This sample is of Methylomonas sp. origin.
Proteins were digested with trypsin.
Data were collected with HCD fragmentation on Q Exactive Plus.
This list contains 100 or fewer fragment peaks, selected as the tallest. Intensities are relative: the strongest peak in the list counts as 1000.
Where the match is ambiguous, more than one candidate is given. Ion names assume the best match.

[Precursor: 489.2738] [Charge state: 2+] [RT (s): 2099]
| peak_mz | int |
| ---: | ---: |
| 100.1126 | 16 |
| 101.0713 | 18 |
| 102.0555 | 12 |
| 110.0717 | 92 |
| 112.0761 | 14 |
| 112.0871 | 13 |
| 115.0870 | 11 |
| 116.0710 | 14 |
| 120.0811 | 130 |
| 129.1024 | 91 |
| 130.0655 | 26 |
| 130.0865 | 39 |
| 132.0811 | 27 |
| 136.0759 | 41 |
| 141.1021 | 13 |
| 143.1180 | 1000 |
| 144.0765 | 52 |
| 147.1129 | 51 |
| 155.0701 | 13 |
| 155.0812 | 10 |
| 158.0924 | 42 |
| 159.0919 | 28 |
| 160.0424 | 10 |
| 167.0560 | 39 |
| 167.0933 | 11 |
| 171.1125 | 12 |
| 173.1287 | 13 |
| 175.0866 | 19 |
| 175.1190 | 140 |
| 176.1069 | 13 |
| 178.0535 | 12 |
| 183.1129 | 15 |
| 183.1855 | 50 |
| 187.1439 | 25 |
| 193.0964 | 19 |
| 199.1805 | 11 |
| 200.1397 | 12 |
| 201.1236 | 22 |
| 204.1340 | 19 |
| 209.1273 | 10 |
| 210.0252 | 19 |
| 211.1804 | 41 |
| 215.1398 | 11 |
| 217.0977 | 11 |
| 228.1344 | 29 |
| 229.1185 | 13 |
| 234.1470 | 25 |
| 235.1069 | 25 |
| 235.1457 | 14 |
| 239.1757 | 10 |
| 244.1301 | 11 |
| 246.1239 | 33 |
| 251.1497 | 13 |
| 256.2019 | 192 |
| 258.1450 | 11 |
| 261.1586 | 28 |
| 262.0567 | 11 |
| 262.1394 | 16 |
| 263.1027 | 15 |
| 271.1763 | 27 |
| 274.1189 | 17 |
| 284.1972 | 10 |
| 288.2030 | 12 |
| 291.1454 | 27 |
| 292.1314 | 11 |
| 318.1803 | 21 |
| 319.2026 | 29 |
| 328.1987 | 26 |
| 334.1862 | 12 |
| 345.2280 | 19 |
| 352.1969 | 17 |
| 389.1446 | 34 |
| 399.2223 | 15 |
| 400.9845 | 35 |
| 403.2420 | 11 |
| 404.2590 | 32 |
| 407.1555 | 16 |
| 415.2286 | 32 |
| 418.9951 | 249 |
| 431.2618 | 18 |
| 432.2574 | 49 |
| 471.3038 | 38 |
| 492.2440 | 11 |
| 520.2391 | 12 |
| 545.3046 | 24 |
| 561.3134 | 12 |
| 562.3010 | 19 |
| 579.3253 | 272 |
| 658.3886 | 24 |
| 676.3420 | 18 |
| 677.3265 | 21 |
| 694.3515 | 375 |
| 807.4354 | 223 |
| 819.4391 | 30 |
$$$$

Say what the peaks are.
143.1180 a1, 694.3515 y6, 579.3253 y5, 807.4354 y7, 256.2019 a2, 175.1190 y1, 120.0811 imm(F), 432.2574 y4, 158.0924 y1-NH3, 415.2286 y4-NH3, 271.1763 y2-NH3, 328.1987 y3-NH3, 235.1069 int FS, 201.1236 int LD-CO, 677.3265 y6-NH3, 345.2280 y3, 562.3010 y5-NH3, 676.3420 y6-H2O, 274.1189 int FSG-H2O, 407.1555 int DFSG, 399.2223 b3, 263.1027 int DF, 112.0871 imm(R-NH3), 229.1185 int LD, 171.1125 b1, 288.2030 y2, 561.3134 y5-H2O, 258.1450 int SGI, 217.0977 int FS-H2O, 292.1314 int FSG, 284.1972 b2

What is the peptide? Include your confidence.
(cam)-ILDFSGIR
Confidence: 90%
Close rivals: none in contention

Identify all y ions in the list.
y1, y2, y3, y4, y5, y6 and y7.

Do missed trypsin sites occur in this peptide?
No, none.